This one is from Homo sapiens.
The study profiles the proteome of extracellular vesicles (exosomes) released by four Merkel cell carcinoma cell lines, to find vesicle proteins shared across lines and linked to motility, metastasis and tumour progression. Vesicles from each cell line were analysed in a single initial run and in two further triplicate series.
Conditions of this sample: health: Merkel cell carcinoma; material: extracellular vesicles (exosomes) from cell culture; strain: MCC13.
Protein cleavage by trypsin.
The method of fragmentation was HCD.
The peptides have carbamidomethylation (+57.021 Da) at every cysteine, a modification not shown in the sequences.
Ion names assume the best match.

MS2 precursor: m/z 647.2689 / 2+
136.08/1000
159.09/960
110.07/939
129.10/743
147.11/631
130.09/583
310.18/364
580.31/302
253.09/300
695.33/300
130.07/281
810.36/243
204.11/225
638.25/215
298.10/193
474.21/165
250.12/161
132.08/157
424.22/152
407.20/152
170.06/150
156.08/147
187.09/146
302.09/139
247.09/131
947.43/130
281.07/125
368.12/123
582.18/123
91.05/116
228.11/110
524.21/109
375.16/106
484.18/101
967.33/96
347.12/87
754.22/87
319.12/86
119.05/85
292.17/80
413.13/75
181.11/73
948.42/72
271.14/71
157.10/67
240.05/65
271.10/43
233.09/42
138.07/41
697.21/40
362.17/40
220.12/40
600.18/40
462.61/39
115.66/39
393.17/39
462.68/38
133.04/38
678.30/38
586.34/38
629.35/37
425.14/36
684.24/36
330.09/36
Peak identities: 147.11 [y1+]; 310.18 [y2+]; 424.22 [y3+]; 580.31 [y5+]; 695.33 [y6+]; 810.36 [y7+]; 947.43 [y8+]; 474.21 [y8++]; 347.12 [b2+]; 484.18 [b3+]; 129.10 [y1-H2O+]; 130.09 [y1-NH3+]; 292.17 [y2-H2O+]; 407.20 [y3-NH3+]; 678.30 [y6-NH3+]; 697.21 [b5-NH3+]; 754.22 [b6-NH3+]; 967.33 [b8-NH3+]; 319.12 [a2+]; 157.10 [internal GV]; 253.09 [internal HD]; 271.14 [internal GVN]; 298.10 [internal CH]; 368.12 [internal HDN(deam)]; 413.13 [internal CHD]; 425.14 [internal HDN(deam)G]; 110.07 [immonium H]; 133.04 [immonium C(cam)]; 136.08 [immonium Y]; 159.09 [immonium W]
Possible sequences:
#1 WCHDN(deam)GVNYK [almost certain, 99%]
Molecular formula: C56H76N16O18S
Monoisotopic mass: 1292.5244 Da
Mass error: -0.9 ppm
Bonds covered: 7 of 9
Precursor neutral mass: 1292.523 Da